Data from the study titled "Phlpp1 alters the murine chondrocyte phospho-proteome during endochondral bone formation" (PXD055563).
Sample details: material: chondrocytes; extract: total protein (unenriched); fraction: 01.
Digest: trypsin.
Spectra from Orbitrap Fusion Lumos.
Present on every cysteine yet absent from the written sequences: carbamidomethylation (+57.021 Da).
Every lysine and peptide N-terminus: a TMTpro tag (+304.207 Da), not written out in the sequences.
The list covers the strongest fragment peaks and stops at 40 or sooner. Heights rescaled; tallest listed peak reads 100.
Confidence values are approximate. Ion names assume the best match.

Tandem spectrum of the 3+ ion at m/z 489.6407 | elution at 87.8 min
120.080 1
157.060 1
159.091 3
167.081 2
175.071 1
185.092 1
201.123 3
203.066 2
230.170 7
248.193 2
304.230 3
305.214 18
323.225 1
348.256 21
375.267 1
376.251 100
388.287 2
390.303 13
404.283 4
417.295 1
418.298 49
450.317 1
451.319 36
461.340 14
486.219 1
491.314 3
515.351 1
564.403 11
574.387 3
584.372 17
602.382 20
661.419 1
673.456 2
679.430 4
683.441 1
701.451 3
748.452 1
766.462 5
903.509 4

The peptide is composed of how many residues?
A total of 8 residues.

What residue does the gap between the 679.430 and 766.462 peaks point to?
The two peaks differ by 87.032; this matches serine (S), residue mass 87.032.

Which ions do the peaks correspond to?
mz,ion
451.319,y1 +K
564.403,y2 +L
679.430,y3 +D
766.462,y4 +S
418.298,b1 +I
515.351,b2 +P
602.382,b3 +S
701.451,b4 +V
903.509,b6 +SD
661.419,y3-18
748.452,y4-18
584.372,b3-18
683.441,b4-18
390.303,a1
574.387,a3
673.456,a4
167.081,int. PS-18
175.071,int. SD-28
185.092,int. PS
203.066,int. SD
486.219,int. PSVSD
305.214,intact tag

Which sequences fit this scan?
IPSVSDLK (99%)

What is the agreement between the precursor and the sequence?
Expected m/z 489.6407; deviation +0.1 ppm.

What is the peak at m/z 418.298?
The m/z 418.298 peak is b1, meaning the first residue (I), charge 1+.

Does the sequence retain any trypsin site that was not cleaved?
None were missed.

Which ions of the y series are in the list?
y1, y2, y3 and y4.